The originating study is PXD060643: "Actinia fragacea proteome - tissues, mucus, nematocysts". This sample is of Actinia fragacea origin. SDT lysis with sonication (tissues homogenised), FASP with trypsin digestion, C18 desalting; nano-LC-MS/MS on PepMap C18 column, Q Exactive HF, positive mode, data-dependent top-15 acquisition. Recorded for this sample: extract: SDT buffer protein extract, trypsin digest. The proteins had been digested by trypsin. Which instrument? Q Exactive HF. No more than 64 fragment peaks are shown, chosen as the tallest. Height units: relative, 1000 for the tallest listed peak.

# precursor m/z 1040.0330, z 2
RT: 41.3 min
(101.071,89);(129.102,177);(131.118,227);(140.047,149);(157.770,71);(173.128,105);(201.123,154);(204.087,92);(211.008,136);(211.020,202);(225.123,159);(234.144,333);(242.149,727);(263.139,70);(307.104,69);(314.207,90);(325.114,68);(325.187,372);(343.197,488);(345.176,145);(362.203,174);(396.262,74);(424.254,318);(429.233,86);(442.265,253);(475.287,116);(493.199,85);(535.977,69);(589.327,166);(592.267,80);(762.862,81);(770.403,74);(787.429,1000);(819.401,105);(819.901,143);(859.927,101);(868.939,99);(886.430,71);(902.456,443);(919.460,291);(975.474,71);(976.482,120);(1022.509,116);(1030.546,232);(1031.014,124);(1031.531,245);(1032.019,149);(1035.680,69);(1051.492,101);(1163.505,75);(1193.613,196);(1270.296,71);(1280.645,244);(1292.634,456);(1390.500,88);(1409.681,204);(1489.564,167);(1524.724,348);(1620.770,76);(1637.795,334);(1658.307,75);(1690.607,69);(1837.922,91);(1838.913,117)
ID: LQTVLDESYKDPTNLQSK
P(correct): 99%
PTMs: none
Formula: C90H147N23O33
Intensity explained: 74%
Bond coverage: 14 of 17
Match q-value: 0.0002
From protein: Spectrin alpha chain, non-erythrocytic 1-like (LOC116308157, A0A6P8J9G7)
Residues: 1517-1534
Peaks accounted for:
| m/z | ion |
|---|---|
| 234.144 | y2 +SK |
| 362.203 | y3 +Q |
| 475.287 | y4 +L |
| 589.327 | y5 +N |
| 787.429 | y7 +PT |
| 902.456 | y8 +D |
| 1030.546 | y9 +K |
| 1193.613 | y10 +Y |
| 1280.645 | y11 +S |
| 1409.681 | y12 +E |
| 1524.724 | y13 +D |
| 762.862 | y13^2+ |
| 1637.795 | y14 +L |
| 819.401 | y14^2+ |
| 868.939 | y15^2+ +V |
| 1837.922 | y16 +T |
| 919.460 | y16^2+ |
| 242.149 | b2 +LQ |
| 343.197 | b3 +T |
| 442.265 | b4 +V |
| 1292.634 | b11 |
| 129.102 | y1-18 |
| 345.176 | y3-17 |
| 770.403 | y7-17 |
| 1620.770 | y14-17 |
| 859.927 | y15-18^2+ |
| 225.123 | b2-17 |
| 325.187 | b3-18 |
| 424.254 | b4-18 |
| 173.128 | internal TV-28 |
| 201.123 | internal TV |
| 314.207 | internal TVL |
| 429.233 | internal TVLD |
| 101.071 | Q immonium |
| 819.901 | y14^2+ 13C |
| 1838.913 | y16 13C |